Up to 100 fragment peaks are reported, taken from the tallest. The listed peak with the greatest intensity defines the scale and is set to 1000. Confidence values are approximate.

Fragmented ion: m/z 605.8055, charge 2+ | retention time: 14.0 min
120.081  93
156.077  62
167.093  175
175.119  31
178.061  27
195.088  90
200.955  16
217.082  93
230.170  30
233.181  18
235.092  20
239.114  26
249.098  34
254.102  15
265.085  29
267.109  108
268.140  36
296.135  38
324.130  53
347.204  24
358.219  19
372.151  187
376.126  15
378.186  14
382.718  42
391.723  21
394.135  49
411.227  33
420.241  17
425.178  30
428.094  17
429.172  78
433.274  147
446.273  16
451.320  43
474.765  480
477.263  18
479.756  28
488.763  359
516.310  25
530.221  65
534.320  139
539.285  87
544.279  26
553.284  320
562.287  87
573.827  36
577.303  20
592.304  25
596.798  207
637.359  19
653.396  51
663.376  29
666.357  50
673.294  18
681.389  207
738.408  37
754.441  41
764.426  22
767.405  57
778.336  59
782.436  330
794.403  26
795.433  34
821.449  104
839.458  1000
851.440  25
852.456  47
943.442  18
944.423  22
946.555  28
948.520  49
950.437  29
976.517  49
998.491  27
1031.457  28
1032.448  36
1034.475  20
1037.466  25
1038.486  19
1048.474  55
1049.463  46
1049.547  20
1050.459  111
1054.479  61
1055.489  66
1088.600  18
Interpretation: [TMTpro]-QTFTGHES [99%]
PTMs: a TMTpro tag on the N-terminus
Molecular formula: C46[13C]7H80N12[15N]2O18
Monoisotopic mass: 1209.5951 Da
Share of listed intensity explained: 65%
Cleavages seen: 7 of 7
Interpreted peaks:
235.09,y2
372.15,y3
429.17,y4
530.22,y5
778.34,y7
433.27,b1
534.32,b2
681.39,b3
782.44,b4
839.46,b5
976.52,b6
488.76,b6 2+
553.28,b7 2+
217.08,y2-H2O
516.31,b2-H2O
663.38,b3-H2O
764.43,b4-H2O
821.45,b5-H2O
479.76,b6-H2O 2+
544.28,b7-H2O 2+
653.40,a3
754.44,a4
948.52,a6
596.80,parent-H2O 2+
167.09,internal-GH-CO
195.09,internal-GH
239.11,internal-HE-CO
249.10,internal-HE-H2O
267.11,internal-HE
296.14,internal-TGH
324.13,internal-GHE
425.18,internal-TGHE
120.08,imm(F)

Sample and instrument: Sample organism: Mus musculus. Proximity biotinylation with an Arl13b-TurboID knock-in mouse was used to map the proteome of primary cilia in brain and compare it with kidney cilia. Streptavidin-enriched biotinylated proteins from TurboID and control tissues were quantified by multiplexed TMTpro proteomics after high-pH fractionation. Sample details: extract: streptavidin-enriched biotinylated proteins; fraction: fraction 3. Peptides were generated by digestion with trypsin. MS/MS fragmentation: HCD.